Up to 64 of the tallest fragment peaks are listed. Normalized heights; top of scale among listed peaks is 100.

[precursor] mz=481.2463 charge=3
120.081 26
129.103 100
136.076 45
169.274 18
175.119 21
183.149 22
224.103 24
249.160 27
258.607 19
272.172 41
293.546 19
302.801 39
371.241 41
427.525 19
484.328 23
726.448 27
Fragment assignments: 175.119 = y1 +R, 272.172 = y2 +P, 371.241 = y3 +V, 484.328 = y4 +I
Leading candidate: DGPSTEENKIVPR
Confidence in the match: high
Error: -2.6 ppm
Matched intensity: 25%
Bonds covered: 4 of 12
Measured neutral mass: 1440.717 Da
Residues the ladder does not order: D1-K9

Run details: The sample: material: conidial surface peptides (trypsin shaving); medium: potato dextrose agar. Protease: trypsin. Instrument = Q Exactive HF.